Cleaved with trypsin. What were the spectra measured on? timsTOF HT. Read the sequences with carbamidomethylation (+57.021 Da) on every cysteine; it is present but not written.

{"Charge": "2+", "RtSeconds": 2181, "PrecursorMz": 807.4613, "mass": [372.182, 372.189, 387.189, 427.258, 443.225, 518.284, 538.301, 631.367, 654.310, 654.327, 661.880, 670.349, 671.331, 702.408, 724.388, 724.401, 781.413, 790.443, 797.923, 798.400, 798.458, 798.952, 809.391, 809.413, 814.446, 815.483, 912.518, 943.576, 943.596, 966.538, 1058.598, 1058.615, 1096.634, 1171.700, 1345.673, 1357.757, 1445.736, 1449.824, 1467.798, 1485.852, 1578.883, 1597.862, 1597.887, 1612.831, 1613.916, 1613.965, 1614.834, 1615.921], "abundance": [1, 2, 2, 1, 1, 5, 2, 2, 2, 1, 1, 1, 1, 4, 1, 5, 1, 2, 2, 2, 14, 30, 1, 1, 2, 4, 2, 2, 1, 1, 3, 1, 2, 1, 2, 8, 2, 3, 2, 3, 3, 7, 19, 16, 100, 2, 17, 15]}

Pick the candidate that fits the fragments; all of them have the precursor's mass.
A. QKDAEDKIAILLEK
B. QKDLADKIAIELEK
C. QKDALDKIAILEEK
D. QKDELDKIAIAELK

C, namely QKDALDKIAILEEK.

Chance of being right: 99%
Peaks accounted for:
b3 372.19
y3-H2O 387.19
int(AILE) 427.26
b4 443.23
y4 518.28
b5-H2O 538.30
y5 631.37
b6-NH3 654.31
b6 671.33
y6 702.41
b7-H2O 781.41
parent-H2O(2+) 798.46
parent-NH3(2+) 798.95
y7 815.48
b8 912.52
y8 943.58
b9-NH3 966.54
y9 1058.62
b10 1096.63
y10 1171.70
y12 1357.76
b13 1467.80
y13 1485.85
parent 1613.92